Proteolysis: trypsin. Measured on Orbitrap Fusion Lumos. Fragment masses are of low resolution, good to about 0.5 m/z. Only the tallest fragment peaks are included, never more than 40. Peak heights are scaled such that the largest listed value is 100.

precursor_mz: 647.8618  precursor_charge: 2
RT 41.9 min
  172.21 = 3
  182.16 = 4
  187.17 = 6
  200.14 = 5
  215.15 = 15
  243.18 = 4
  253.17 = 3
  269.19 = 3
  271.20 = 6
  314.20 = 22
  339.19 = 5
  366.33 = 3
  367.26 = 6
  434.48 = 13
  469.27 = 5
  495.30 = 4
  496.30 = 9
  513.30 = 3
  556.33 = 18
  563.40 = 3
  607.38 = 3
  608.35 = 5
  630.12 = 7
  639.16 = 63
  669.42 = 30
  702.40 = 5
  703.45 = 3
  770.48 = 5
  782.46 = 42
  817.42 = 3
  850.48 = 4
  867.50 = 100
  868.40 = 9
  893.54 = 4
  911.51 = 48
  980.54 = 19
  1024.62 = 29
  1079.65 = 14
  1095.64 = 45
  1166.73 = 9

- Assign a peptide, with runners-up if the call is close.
  QAALEIISFFR - confident, 99%

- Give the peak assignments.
  172.21  a2+
182.16  b2-H2O+
200.14  b2+
243.18  a3+
253.17  b3-H2O+
271.20  b3+
366.33  b4-H2O+
367.26  b4-NH3+
469.27  y3+
495.30  b5-H2O+
496.30  b5-NH3+
513.30  b5+
556.33  y4+
608.35  b6-H2O+
639.16  precursor-H2O++
669.42  y5+
782.46  y6+
893.54  y7-H2O+
911.51  y7+
1024.62  y8+
1095.64  y9+
1166.73  y10+

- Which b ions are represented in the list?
  b2, b3 and b5.

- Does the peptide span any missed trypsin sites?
  There are none.